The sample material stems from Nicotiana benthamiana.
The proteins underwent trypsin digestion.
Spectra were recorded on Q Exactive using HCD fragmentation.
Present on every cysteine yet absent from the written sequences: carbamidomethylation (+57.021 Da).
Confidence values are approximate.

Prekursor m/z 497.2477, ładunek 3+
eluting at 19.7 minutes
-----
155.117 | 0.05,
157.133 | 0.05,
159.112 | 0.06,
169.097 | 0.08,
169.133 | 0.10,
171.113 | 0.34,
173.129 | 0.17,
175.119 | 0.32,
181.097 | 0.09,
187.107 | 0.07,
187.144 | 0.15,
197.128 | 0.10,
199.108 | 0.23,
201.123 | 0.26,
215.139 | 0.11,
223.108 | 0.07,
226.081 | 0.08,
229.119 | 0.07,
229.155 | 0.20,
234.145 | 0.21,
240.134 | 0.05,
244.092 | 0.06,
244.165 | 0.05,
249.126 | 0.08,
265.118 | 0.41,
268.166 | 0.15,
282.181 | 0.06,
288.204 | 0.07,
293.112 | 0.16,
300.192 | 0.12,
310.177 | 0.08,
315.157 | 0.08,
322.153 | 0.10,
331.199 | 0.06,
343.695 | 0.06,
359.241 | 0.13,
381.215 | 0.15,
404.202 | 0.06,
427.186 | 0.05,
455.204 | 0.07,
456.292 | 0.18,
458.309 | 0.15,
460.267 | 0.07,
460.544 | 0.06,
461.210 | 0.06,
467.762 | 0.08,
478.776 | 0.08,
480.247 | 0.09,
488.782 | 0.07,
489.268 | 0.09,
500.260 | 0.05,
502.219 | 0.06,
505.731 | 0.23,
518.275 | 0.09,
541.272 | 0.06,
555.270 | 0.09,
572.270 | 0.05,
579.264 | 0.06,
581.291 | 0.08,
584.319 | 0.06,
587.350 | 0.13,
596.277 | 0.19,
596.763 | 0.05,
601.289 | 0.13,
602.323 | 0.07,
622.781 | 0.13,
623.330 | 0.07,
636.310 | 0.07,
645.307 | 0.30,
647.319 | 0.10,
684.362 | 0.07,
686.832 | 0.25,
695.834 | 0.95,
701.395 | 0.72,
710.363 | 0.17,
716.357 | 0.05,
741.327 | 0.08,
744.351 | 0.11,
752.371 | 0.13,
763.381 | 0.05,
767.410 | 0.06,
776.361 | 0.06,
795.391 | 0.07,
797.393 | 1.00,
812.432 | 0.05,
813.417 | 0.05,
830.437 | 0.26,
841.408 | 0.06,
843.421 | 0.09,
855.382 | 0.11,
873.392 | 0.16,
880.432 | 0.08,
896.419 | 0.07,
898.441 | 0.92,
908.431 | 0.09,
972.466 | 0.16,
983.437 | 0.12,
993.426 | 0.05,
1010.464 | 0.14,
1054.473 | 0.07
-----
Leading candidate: VTERDLEEHFSK
Match confidence: very strong, 99%
Modifications: none; Formula: C64H100N18O23; Calculated mass: 1488.7209 Da; Share of listed intensity explained: 23%; Cleavages seen: 8 of 11
Peak identities:
173.129,a2
201.123,b2
234.145,y2
315.157,y5-H2O²⁺
381.215,y3
500.260,y4-H2O
518.275,y4
555.270,b9²⁺
572.270,y9-NH3²⁺
601.289,b5
636.310,y10-H2O²⁺
645.307,y10²⁺
647.319,y5
686.832,y11-H2O²⁺
695.834,y11²⁺
776.361,y6
843.421,b7
972.466,b8